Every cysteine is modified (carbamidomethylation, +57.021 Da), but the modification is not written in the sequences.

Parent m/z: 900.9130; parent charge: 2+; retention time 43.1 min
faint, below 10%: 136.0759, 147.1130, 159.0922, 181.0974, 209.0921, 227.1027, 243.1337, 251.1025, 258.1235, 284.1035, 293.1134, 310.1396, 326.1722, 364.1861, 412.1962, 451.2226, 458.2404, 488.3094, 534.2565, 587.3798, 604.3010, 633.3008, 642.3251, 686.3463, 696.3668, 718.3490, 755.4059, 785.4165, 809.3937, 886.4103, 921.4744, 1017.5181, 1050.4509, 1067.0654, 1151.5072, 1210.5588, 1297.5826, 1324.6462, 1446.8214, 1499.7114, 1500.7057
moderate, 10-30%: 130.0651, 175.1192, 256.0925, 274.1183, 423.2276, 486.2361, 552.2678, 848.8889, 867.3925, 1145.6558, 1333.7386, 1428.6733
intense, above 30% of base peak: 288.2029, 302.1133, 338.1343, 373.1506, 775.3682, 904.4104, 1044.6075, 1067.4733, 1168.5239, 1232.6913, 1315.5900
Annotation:
ion	m/z
y1+	175.12
y2+	288.20
y5+	604.30
y6+	718.35
y7+	775.37
y8+	904.41
y9+	1067.47
y10+	1168.52
y11+	1315.59
y12+	1428.67
y13+	1499.71
b2+	302.11
b3+	373.15
b4+	486.24
b5+	633.30
y9-NH3+	1050.45
y11-H2O+	1297.58
b2-H2O+	284.10
a2+	274.12
a4+	458.24
WA internal	258.12
YE internal	293.11
imm(Y)	136.08
imm(W)	159.09
y13+ 13C	1500.71
Proposed peptides:
1. DWALFTYEGNSNDIR 99%
Mods: none
Chemical formula: C80H113N21O27
Calculated monoisotopic mass: 1799.8115 Da
Error: -0.0 ppm
Intensity explained: 62%
Cleavages seen: 11 of 14
Source protein: Drebrin-like protein (DBNL, Q9UJU6)
Residues: 27-41
Observed mass: 1799.811 Da
Order not shown by the fragments: D1-W2, S11-D13

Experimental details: Sampled organism(s): Homo sapiens. Sample details: run type: fraction series; strain: Hep3B; material: cells; health: hepatocellular carcinoma; method: Q Exactive, data-dependent LC-MS/MS; fraction: fraction 6. Peptide fragmentation: HCD.